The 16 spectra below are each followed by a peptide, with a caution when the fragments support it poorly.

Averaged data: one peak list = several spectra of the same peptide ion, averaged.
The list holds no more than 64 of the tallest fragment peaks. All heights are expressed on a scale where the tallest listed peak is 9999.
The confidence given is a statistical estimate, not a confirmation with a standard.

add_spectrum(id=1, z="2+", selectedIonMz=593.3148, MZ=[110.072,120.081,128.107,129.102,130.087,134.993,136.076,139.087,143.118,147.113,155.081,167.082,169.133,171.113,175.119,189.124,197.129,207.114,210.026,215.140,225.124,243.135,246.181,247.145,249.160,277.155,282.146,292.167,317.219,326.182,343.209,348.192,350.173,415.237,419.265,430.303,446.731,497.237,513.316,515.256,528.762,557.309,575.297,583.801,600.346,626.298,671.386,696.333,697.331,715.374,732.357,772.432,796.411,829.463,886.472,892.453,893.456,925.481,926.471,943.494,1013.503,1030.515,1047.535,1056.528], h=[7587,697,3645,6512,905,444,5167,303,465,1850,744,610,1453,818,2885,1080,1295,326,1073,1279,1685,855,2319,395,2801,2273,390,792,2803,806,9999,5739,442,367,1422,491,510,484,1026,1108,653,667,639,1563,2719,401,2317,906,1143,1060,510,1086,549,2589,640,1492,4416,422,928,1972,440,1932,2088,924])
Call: [Acetyl]-LSGNTASGLPAR [almost certain, 99%]
Order not fixed by the main ion series: G8-L9, P10-A11
Peak labels:
343.209 → y3
128.107 → a1
175.119 → y1
600.346 → y6
671.386 → y7
943.494 → y10
1030.515 → y11
225.124 → b2-H2O
215.140 → a2
772.432 → y8
513.316 → y5
926.471 → y10-NH3
243.135 → b2
326.182 → y3-NH3
292.167 → y6-NH3²⁺
886.472 → y9
497.237 → b5-H2O
1013.503 → y11-NH3
925.481 → y10-H2O
282.146 → b3-H2O

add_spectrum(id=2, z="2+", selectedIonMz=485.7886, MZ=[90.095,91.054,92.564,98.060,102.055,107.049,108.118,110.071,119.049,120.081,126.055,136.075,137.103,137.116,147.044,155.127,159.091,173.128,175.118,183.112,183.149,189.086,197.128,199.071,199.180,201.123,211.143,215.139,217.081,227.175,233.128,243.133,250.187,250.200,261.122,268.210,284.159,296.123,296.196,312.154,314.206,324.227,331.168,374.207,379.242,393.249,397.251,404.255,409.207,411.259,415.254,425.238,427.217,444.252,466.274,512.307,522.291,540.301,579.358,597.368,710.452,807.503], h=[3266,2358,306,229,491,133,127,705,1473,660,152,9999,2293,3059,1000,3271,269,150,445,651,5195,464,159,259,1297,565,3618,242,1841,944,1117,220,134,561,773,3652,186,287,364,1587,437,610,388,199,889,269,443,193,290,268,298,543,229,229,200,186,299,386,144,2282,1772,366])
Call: YPLISELK[Label:13C(6)15N(2)] [almost certain, 99%]
Order not fixed by the main ion series: I4-S5
Peak labels:
136.075 → immonium Y
268.210 → y2
155.127 → y1
137.116 → y1-H2O
597.368 → y5
710.452 → y6
233.128 → a2
379.242 → y3-H2O
261.122 → b2
324.227 → internal PLI
250.200 → y2-H2O
102.055 → immonium E
397.251 → y3
314.206 → internal LIS
540.301 → internal PLISE
807.503 → y7
296.196 → internal LIS-H2O
411.259 → internal PLIS
466.274 → y4-H2O
374.207 → b3
404.255 → y7²⁺
579.358 → y5-H2O

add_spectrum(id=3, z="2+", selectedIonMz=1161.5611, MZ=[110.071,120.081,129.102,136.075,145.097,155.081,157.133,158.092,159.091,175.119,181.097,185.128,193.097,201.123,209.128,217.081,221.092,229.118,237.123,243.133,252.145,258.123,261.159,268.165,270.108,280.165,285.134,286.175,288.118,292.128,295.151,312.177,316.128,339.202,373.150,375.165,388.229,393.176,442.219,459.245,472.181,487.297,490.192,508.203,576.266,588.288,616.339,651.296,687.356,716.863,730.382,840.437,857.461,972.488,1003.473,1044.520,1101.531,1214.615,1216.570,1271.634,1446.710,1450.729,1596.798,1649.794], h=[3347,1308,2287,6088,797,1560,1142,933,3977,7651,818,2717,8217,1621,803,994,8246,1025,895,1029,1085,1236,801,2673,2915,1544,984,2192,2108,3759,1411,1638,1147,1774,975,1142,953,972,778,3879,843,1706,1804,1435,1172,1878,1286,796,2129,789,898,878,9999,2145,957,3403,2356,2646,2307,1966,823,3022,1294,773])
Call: LATAWEGF[Deamidated]TKGDWQNEVNVR [highly likely, 90%]
Order not fixed by the main ion series: L1-A2, A4-K10, G11-D12, W13-Q14, N18-V19
Peak labels:
175.119 → y1
159.091 → immonium W
1044.520 → y8
185.128 → b2
268.165 → b3-H2O
1216.570 → y10
286.175 → b3
339.202 → b4-H2O
487.297 → y4
120.081 → immonium F
616.339 → y5
157.133 → a2
373.150 → internal WEG
388.229 → y3
158.092 → y1-NH3
730.382 → y6
840.437 → y7-H2O

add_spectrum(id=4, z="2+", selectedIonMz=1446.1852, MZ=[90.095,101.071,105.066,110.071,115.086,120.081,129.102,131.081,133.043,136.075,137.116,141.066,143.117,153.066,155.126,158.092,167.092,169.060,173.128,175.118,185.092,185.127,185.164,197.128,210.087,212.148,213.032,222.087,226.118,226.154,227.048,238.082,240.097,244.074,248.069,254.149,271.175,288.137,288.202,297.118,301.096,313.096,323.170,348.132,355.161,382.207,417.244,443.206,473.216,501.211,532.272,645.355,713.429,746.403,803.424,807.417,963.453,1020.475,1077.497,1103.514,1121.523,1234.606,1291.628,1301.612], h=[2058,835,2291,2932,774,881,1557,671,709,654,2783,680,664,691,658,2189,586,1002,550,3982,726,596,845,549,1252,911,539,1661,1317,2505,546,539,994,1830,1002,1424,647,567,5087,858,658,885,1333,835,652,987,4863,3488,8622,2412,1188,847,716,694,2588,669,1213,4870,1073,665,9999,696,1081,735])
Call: EIIHQQM[Oxidation]GGLRSCMGLTGC[Carbamidomethyl]GTIDELR [about even, 45%]; or EIIHQQMGGLRSCM[Oxidation]GLTGC[Carbamidomethyl]GTIDELR [about even, 40%]
These differ only in where the modification sits.
Peak labels (top candidate):
1121.523 → y10
288.202 → y2
1020.475 → y9
417.244 → y3
175.118 → y1
110.071 → immonium H
803.424 → y7
158.092 → y1-NH3
963.453 → y8
532.272 → y4
1291.628 → y12
645.355 → y5
101.071 → immonium Q
133.043 → immonium C(cam)
1234.606 → y11
746.403 → y6
1103.514 → y10-H2O
271.175 → y2-NH3

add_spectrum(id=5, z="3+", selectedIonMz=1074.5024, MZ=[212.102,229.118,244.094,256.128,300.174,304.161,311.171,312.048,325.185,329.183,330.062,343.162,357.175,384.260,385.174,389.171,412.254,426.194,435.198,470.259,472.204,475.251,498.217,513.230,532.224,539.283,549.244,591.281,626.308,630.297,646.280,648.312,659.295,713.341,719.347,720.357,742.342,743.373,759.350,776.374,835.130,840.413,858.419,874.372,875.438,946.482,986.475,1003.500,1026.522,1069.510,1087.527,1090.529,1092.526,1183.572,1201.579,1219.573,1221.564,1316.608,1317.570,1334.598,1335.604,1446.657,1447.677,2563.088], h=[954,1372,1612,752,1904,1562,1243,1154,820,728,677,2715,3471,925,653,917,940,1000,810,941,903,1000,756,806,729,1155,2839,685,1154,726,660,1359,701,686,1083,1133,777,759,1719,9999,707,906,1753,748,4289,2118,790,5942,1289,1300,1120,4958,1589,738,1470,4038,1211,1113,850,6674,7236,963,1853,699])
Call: NPHPNWIVGGM[Oxidation]PC[Carbamidomethyl]AINIDESGAVGAVNMER [more likely than not, 80%]; or NPHPNW[Oxidation]IVGGMPC[Carbamidomethyl]AINIDESGAVGAVNMER [less likely, 15%]
These differ only in where the modification sits.
Peak labels (top candidate):
776.374 → y7
1335.604 → y13 isotope
1334.598 → y13
1003.500 → y10
1090.529 → y11
875.438 → y8
1219.573 → b11
549.244 → y4
343.162 → internal NID
946.482 → y9
300.174 → internal WI
1447.677 → y14
858.419 → y8-NH3
759.350 → y7-NH3
304.161 → y2
229.118 → internal ID
648.312 → y5
1316.608 → b12
719.347 → y6
212.102 → b2
412.254 → internal AINI
472.204 → internal NIDE
1317.570 → y13-NH3
435.198 → y3
986.475 → y10-NH3
532.224 → y4-NH3
630.297 → y5-H2O
659.295 → y13-NH3²⁺

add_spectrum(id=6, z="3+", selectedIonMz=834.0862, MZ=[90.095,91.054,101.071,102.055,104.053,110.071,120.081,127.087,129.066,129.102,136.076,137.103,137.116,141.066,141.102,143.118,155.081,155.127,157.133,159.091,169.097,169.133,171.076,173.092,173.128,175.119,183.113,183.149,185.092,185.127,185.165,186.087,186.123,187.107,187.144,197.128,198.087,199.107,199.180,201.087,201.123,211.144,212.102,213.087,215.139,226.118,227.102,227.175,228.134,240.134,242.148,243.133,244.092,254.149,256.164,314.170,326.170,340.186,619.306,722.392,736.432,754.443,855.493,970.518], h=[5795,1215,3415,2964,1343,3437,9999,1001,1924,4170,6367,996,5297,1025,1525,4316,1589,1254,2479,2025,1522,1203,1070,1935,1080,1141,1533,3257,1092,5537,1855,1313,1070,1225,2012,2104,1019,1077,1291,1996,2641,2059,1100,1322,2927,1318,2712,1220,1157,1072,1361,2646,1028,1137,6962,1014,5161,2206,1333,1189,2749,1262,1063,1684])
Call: AEGDGEGFIVIDDLVDTGGTAVAIR[Label:13C(6)15N(4)] [about even, 60%]
Peak labels:
120.081 → immonium F
185.127 → y1
102.055 → immonium E
736.432 → y8-H2O
201.087 → b2
173.092 → a2
970.518 → y10
754.443 → y8
855.493 → y9

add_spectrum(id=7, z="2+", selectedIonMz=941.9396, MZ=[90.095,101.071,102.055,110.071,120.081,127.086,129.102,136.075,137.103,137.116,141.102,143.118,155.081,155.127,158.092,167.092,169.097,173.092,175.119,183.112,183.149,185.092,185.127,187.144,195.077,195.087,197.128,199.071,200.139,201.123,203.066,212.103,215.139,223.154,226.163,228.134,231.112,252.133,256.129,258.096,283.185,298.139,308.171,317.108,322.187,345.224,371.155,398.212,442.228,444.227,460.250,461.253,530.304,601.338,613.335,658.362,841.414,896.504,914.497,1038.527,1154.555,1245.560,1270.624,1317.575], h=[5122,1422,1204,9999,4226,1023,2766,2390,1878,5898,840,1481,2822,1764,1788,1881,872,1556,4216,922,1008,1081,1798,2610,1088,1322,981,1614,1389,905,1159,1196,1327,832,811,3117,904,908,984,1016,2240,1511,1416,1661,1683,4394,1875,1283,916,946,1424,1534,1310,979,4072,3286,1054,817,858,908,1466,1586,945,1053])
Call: SDNLK[Label:13C(6)15N(2)]TEMDEYIR[Label:13C(6)15N(4)]NH [highly likely, 90%]
Order not fixed by the main ion series: S1-D2, L4-K5, T6-D9, E10-H15
Peak labels:
110.071 → immonium H
136.075 → immonium Y
317.108 → b3
102.055 → immonium E
203.066 → b2
841.414 → y6
1317.575 → y10

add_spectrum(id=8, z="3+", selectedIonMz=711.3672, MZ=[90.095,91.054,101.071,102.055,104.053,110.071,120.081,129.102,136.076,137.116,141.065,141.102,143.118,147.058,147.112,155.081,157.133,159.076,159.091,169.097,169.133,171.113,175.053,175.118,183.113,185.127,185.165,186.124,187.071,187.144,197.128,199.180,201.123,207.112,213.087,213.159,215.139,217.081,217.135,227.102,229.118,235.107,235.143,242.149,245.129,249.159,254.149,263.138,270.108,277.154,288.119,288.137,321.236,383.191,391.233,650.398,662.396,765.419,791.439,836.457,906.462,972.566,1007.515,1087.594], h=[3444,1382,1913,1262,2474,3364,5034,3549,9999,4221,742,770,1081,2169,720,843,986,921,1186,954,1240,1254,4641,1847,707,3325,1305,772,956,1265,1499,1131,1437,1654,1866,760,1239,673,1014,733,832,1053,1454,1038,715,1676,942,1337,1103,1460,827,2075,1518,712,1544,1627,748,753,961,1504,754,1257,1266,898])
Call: VELQAK[Formyl]ADT[Formyl]LTDEINFLR [about even, 45%]; or [Formyl]-VELQAK[Formyl]ADTLTDEINFLR [about even, 40%]; or [Formyl]-VELQAKADT[Formyl]LTDEINFLR [less likely, 5%]
These differ only in where the modification sits.
Peak labels (top candidate):
120.081 → immonium F
101.071 → immonium Q
175.118 → y1
201.123 → a2
1007.515 → y8
102.055 → immonium E
791.439 → y6
229.118 → b2
906.462 → y7
662.396 → y5

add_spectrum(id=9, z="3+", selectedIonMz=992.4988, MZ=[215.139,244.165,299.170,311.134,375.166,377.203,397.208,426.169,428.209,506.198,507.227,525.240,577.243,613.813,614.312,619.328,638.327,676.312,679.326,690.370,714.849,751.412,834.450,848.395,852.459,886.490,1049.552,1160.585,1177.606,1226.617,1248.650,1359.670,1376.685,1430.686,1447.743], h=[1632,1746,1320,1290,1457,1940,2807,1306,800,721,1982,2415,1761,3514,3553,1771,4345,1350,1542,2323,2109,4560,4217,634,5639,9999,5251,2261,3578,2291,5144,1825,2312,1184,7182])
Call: NSHSVIITPGYGMAVAQ[Deamidated]AQYPVAEITEK [almost certain, 99%]
Order not fixed by the main ion series: N1-S4, P9-G12, V15-Q17, P21-V22, E24-I25, T26-K28
Peak labels:
886.490 → y8
852.459 → b8
1049.552 → y9
1248.650 → y11
751.412 → b7
638.327 → b6
834.450 → b8-H2O
1177.606 → y10
614.312 → b12²⁺ isotope
613.813 → b12²⁺
397.208 → internal PVAE
525.240 → b5
690.370 → y6
1226.617 → b12
1160.585 → y10-NH3
714.849 → b14²⁺
507.227 → b5-H2O
377.203 → y3
1359.670 → y12-H2O
619.328 → y5
577.243 → internal PGYGMA
215.139 → internal IT
679.326 → b13²⁺
375.166 → internal PGYG
426.169 → b4

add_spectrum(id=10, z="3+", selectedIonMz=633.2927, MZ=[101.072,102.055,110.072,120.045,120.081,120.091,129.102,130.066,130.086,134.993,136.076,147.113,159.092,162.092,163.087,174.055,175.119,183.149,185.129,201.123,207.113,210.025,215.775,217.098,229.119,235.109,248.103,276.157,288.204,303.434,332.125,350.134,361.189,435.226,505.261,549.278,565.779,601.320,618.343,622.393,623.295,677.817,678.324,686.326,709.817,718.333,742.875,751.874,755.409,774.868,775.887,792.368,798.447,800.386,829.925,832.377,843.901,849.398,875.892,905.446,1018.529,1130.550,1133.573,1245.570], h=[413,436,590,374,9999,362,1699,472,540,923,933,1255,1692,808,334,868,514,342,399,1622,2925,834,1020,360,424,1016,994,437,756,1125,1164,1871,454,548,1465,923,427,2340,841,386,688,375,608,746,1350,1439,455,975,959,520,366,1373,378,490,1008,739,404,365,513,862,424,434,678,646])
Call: FSDIW[Trp->Kynurenin]DDM[Oxidation]LHITQEK [almost certain, 99%]
Order not fixed by the main ion series: D7-L9, T12-Q13
Peak labels:
120.081 → immonium F
207.113 → a2
601.320 → y5-NH3
350.134 → b3
129.102 → y1-H2O
159.092 → immonium W
201.123 → internal DI-CO
505.261 → y4
718.333 → y11²⁺
709.817 → y11-NH3²⁺
147.113 → y1
332.125 → b3-H2O
235.109 → b2
755.409 → y6
618.343 → y5
686.326 → y11-CH4SO²⁺
832.377 → y13²⁺
623.295 → y10²⁺
1245.570 → y10
110.072 → immonium H
130.086 → y1-NH3
774.868 → y12²⁺
875.892 → y14²⁺
800.386 → y13-CH4SO²⁺
130.066 → y2-NH3²⁺
742.875 → y12-CH4SO²⁺
276.157 → y2
102.055 → immonium E
1130.550 → y9
565.779 → y9²⁺
229.119 → internal DI
101.072 → immonium Q
843.901 → y14-CH4SO²⁺
217.098 → b2-H2O

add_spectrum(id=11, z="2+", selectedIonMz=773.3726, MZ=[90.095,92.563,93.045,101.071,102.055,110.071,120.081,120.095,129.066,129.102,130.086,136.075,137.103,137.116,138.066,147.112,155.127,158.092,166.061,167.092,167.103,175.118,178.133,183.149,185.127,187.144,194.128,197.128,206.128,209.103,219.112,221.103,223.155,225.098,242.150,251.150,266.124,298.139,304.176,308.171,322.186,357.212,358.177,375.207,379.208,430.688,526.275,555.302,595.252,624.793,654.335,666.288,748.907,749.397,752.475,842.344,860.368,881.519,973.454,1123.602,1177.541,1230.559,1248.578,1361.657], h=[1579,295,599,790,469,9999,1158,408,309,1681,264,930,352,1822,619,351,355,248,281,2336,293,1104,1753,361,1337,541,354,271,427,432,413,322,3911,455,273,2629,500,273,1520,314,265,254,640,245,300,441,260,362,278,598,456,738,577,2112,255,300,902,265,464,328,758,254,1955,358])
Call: HLAGFIH[Carbamidomethyl]AC[Carbamidomethyl]YSR[Carbamidomethyl] [highly likely, 90%]
Order not fixed by the main ion series: H1-L2, I6-R12
Peak labels:
110.071 → immonium H
223.155 → a2
251.150 → b2
304.176 → b3-H2O
120.081 → immonium F
136.075 → immonium Y
379.208 → b4
242.150 → internal LAG
322.186 → b3
526.275 → b5

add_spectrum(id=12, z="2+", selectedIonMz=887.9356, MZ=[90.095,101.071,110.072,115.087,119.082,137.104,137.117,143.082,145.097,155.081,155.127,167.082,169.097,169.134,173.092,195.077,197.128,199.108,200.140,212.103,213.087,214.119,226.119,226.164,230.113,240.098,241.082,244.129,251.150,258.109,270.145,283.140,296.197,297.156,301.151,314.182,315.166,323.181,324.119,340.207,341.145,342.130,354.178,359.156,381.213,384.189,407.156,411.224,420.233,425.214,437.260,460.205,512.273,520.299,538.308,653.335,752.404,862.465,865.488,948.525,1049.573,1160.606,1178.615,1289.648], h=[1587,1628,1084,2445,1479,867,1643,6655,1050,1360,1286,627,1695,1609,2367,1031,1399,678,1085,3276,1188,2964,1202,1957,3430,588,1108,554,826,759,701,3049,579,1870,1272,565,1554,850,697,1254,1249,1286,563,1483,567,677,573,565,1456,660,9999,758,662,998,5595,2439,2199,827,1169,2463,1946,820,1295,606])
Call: AAATQE[Carbamidomethyl]M[Carbamidomethyl]TLVDTPNAK [less likely, 30%]; or AAATQEM[Carbamidomethyl]TLVD[Carbamidomethyl]TPNAK [less likely, 25%]
These differ only in where the modification sits.
Peak labels (top candidate):
143.082 → b2
214.119 → b3
115.087 → a2
297.156 → b4-H2O
101.071 → immonium Q
315.166 → b4
420.233 → y8-H2O²⁺
200.140 → y2-H2O
512.273 → y5-H2O
425.214 → b5-H2O
314.182 → y3-H2O

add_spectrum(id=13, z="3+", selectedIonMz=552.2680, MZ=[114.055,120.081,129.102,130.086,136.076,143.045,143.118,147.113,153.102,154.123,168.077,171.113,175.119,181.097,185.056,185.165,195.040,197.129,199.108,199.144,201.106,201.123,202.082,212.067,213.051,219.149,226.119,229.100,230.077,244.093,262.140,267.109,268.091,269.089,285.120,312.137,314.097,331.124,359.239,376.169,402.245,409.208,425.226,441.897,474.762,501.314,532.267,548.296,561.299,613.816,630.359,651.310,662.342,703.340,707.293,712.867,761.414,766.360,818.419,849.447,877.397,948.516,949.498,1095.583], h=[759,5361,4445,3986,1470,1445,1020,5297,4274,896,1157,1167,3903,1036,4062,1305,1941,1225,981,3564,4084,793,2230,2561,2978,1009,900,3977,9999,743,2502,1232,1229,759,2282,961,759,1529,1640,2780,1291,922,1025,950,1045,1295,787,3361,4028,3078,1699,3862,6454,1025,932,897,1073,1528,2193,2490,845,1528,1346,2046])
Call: DNTPMFVK[Propionamide]GANFDK [almost certain, 99%]
Order not fixed by the main ion series: D1-N2, P4-K8, G9-N11
Peak labels:
230.077 → b2
120.081 → immonium F
147.113 → y1
129.102 → y1-H2O
130.086 → y1-NH3
651.310 → y6
213.051 → b2-NH3
376.169 → internal PMF
212.067 → b2-H2O
262.140 → y2
202.082 → a2
331.124 → b3
409.208 → y3
314.097 → b3-NH3

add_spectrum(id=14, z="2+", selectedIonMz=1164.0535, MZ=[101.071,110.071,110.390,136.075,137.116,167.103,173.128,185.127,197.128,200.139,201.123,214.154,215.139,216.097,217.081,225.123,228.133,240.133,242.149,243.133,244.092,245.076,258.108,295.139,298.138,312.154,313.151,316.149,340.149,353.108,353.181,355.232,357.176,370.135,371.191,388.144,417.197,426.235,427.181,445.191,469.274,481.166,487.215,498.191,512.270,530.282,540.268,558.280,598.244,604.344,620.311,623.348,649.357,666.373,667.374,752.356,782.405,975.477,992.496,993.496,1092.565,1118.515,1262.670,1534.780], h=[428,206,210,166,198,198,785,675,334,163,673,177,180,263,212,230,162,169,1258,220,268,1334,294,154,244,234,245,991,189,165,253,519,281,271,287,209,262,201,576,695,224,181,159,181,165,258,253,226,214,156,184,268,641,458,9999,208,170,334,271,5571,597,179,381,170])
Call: SLDELQ[Deamidated]DGSQVAVPN[Deamidated]DPTNLGR [less likely, 10%]; or SLDELQ[Deamidated]DGSQ[Deamidated]VAVPNDPTNLGR [less likely, 10%]; or SLDELQDGSQ[Deamidated]VAVPN[Deamidated]DPTNLGR [less likely, 10%]; or SLDELQ[Deamidated]DGSQVAVPNDPTN[Deamidated]LGR [less likely, 5%]
These differ only in where the modification sits.
Peak labels (top candidate):
316.149 → b3
173.128 → a2
445.191 → b4
201.123 → b2
427.181 → b4-H2O
101.071 → immonium Q
417.197 → a4
530.282 → a5
540.268 → b5-H2O
298.138 → b3-H2O
558.280 → b5

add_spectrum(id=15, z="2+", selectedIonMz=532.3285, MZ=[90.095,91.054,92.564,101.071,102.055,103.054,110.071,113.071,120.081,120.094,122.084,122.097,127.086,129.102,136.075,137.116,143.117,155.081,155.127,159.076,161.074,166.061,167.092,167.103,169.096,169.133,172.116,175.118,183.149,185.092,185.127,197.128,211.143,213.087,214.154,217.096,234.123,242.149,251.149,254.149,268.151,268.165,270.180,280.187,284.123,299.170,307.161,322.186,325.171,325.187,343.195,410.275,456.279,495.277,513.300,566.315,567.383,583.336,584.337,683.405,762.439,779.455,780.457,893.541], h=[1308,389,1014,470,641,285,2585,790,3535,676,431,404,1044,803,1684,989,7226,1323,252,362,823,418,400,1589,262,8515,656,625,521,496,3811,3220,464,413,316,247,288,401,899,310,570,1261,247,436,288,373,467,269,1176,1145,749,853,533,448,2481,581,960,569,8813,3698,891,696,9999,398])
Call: AVIPVAGLGTR[Label:13C(6)15N(4)] [almost certain, 99%]
Order not fixed by the main ion series: A1-V2, G9-T10
Peak labels:
780.457 → y8
584.337 → y6
169.133 → internal PV-CO
143.117 → a2
185.127 → y1
683.405 → y7
197.128 → internal PV
513.300 → y5
268.165 → y2-H2O
325.187 → y3-H2O
343.195 → y3
456.279 → y4
183.149 → internal IP-CO
211.143 → internal IP
242.149 → internal AGL
893.541 → y9
299.170 → internal AGLG
159.076 → internal GT

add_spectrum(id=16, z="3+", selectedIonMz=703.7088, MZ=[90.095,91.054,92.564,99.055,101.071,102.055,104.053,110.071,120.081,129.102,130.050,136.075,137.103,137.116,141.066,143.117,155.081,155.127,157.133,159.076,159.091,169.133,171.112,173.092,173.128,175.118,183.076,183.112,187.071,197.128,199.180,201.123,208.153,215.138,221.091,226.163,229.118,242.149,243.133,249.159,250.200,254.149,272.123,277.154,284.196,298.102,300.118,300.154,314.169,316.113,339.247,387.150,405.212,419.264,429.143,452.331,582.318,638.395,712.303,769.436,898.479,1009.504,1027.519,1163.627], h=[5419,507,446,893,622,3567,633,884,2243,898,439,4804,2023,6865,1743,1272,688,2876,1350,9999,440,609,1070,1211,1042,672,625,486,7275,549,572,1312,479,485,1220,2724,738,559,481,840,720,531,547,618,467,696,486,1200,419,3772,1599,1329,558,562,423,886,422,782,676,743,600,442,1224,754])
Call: DAEALYGLLK[Label:13C(6)15N(2)]EEMGEILAK[Label:13C(6)15N(2)] [almost certain, 99%]
Order not fixed by the main ion series: D1-A2, L5-L9, G14-E15
Peak labels:
159.076 → a2
187.071 → b2
137.116 → y1-H2O
136.075 → immonium Y
316.113 → b3
102.055 → immonium E
155.127 → y1
226.163 → y2
339.247 → y3
387.150 → b4
143.117 → internal GL-CO
1027.519 → y9
221.091 → internal YG
300.154 → internal GEI
171.112 → internal GL
452.331 → y4
249.159 → internal LY-CO
638.395 → y6
1163.627 → y10
769.436 → y7
250.200 → internal LK[Label:13C(6)15N(2)]
298.102 → b3-H2O
104.053 → immonium M
277.154 → internal LY
898.479 → y8
405.212 → internal ALYG
272.123 → internal AEA
215.138 → internal EI-CO
243.133 → internal EI
208.153 → y2-H2O
284.196 → internal GLL
1009.504 → y9-H2O
582.318 → y10²⁺
314.169 → internal EAL

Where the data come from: Sample source (organism): Escherichia coli. Fragmentation mode: HCD.